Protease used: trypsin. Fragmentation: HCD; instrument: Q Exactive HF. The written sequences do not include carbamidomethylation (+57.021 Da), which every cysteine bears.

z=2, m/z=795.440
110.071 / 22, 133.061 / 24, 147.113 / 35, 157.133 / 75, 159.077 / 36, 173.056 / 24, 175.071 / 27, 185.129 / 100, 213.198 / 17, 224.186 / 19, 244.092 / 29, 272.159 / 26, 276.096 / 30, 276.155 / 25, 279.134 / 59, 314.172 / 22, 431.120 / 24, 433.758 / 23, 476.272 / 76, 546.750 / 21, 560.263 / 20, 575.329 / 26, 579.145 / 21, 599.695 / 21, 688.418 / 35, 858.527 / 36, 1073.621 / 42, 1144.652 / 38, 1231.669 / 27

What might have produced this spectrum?
IASSSANTGLIVSLEK (99%)

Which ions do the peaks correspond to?
y1 at 147.113; y2 at 276.155; y4 at 476.272; y5 at 575.329; y6 at 688.418; y8 at 858.527; y10 at 1073.621; y11 at 1144.652; y12 at 1231.669; b2 at 185.129; b3 at 272.159; a2 at 157.133; internal-AS at 159.077; internal-SS at 175.071

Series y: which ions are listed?
y1, y2, y4, y5, y6, y8, y10, y11 and y12.